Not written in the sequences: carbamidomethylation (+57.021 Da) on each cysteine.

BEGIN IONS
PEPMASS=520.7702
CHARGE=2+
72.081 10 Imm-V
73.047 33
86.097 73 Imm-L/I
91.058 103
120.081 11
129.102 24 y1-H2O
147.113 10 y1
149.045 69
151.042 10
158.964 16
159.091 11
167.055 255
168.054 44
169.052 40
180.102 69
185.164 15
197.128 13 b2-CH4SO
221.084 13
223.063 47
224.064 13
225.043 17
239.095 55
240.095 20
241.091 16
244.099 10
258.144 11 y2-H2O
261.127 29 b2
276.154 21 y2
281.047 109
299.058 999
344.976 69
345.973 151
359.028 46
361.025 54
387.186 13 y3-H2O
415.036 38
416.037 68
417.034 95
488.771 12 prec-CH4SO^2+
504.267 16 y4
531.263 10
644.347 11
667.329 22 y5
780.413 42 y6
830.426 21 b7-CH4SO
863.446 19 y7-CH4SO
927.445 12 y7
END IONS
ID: LM(ox)LYVEEK
Probability correct: 0.90
Mods: oxidation on M2
Molecular formula: C47H77N9O15S
Share of listed intensity explained: 12%
Cleavages seen: 6 of 7
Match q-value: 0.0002
Protein match: Zinc-ribbon domain-containing protein (NVIE_022590, A0A060HSS6)
Taxon: Nitrososphaera viennensis
Observed mass: 1039.526 Da
Order not shown by the fragments: V5-E6

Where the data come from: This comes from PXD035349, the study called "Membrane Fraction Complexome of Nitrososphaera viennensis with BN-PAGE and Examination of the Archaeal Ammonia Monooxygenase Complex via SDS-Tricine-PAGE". The sample under study is from Nitrososphaera viennensis EN76. Experimental condition: strain: EN76; material: membrane fraction; medium: freshwater medium with ammonium chloride and pyruvate; setting: continuous bioreactor culture; extract: n-dodecyl-beta-D-maltoside solubilised membrane proteins, gel bands. enzyme=trypsin. Recorded on Q Exactive HF. The peak lists were processed by MaxQuant, which moves fragments of known charge to their 1+ m/z.